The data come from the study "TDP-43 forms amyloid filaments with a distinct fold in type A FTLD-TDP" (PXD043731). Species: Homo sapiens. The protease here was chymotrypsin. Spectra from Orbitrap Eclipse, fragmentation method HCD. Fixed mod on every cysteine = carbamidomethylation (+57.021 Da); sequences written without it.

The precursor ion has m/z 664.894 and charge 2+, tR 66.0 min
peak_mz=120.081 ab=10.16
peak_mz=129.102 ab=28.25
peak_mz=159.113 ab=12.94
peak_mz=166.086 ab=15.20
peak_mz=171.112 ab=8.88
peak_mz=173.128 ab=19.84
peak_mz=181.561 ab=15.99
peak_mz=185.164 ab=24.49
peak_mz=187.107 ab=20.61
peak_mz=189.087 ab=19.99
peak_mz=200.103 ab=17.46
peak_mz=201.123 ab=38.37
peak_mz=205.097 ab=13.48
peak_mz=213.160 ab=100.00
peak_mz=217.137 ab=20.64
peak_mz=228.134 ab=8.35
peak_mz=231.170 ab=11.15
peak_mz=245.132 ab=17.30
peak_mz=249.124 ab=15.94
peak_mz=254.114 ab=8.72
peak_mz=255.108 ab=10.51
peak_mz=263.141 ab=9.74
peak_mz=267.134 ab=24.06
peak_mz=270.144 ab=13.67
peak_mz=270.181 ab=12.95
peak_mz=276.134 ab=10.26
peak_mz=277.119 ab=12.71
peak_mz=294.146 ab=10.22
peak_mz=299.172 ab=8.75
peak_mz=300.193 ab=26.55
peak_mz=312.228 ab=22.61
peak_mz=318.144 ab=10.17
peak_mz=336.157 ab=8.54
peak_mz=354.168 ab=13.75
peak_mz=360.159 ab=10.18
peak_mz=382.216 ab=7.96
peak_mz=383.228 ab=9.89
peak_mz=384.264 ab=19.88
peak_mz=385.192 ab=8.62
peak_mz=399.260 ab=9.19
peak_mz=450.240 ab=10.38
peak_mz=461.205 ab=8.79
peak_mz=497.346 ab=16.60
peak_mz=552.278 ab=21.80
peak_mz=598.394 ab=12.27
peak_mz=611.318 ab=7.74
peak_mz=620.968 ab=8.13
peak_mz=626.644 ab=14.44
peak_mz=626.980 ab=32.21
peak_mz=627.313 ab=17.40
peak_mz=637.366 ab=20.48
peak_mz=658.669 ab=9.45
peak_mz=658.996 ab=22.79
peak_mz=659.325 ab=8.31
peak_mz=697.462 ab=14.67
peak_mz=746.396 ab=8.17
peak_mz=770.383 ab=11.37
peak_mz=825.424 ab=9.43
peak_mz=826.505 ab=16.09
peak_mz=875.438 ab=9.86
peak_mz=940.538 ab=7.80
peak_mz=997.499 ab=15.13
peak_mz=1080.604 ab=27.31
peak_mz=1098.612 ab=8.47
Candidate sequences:
1. LAKAITVENASVL, probability 99%
Mods: none | Calculated mass: 1327.7711 Da | Share of listed intensity explained: 25% | Bond coverage: 6 of 12 | Protein's organism: Homo sapiens
What each peak is:
213.160 → y2-H2O
1080.604 → b11-H2O
300.193 → y3-H2O
384.264 → b4
497.346 → b5
826.505 → b8
697.462 → b7
598.394 → b6
231.170 → y2
1098.612 → b11